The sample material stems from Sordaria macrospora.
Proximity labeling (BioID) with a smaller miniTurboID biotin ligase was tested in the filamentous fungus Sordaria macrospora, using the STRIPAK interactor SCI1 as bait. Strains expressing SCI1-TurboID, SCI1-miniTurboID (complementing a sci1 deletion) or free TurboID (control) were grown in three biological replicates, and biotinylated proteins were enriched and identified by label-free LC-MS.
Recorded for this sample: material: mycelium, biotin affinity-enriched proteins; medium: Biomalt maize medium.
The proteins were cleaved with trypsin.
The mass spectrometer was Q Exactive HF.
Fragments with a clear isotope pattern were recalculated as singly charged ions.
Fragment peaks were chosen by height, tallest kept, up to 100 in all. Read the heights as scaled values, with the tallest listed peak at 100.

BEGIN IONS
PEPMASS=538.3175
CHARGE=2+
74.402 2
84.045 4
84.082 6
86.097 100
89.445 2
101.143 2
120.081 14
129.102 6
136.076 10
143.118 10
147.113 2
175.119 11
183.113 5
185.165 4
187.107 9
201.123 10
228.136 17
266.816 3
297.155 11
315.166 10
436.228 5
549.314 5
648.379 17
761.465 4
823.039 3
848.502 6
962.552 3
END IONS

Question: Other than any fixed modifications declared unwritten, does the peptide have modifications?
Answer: No modifications to list.

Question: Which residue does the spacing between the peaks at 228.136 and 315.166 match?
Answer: The two peaks differ by 87.030; this matches serine (S), residue mass 87.032.

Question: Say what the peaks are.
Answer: 175.119 (y1 +R); 436.228 (y3 +FN); 549.314 (y4 +I); 648.379 (y5 +V); 761.465 (y6 +I); 848.502 (y7 +S); 962.552 (y8 +N); 228.136 (b2 +IN); 315.166 (b3 +S); 297.155 (b3-H2O); 183.113 (internal SI-H2O); 201.123 (internal SI); 86.097 (imm(L/I)); 120.081 (imm(F))

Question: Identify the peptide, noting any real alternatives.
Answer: INSIVIFNR (99%)

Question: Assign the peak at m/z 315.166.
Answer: mz=315.166; ion=b3; description=the first 3 residues (INS), charge 1+

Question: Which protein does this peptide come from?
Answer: Clp R domain-containing protein (SMACR_08097, A0A8S8ZQW4), residues 789 to 797.

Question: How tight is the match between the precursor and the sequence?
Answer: The error is +1.7 ppm relative to the theoretical m/z of 538.3166.